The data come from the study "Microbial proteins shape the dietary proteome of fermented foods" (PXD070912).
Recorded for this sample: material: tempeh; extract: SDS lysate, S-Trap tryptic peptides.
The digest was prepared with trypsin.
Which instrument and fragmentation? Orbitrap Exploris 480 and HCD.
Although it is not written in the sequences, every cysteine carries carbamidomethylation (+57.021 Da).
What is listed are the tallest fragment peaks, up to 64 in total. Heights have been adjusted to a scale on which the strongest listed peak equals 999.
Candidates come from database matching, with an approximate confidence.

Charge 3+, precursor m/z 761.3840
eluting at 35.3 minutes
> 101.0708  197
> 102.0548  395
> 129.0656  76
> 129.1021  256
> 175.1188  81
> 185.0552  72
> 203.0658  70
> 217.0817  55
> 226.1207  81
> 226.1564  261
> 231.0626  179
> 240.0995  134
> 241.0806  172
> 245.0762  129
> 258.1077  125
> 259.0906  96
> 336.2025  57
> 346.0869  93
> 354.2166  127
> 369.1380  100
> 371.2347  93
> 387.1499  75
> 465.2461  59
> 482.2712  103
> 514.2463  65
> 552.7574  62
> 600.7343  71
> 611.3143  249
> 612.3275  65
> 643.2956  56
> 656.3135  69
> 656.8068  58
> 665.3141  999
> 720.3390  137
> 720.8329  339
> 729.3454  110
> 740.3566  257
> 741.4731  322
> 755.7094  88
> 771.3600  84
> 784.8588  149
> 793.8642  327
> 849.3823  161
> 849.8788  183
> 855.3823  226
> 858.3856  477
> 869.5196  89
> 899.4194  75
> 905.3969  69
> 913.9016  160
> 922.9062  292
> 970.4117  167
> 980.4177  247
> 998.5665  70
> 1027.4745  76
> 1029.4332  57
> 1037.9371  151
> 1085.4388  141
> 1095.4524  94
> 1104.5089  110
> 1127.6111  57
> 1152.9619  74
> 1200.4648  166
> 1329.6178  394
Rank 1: IKVSRGVEEERTWVYCDR
Estimated probability: 90%
Modified residues: only the fixed ones | Molecular formula: C98H156N30O31S | Theoretical neutral mass: 2281.1273 Da | Error: +1.2 ppm | Neutral mass: 2281.130 Da
Peaks accounted for: 102.0548 = imm. E | 175.1188 = y1 | 217.0817 = y3-NH3²⁺ | 755.7094 = precursor-NH3³⁺ | 849.8788 = y13²⁺ | 869.5196 = b8 | 998.5665 = b9 | 1127.6111 = b10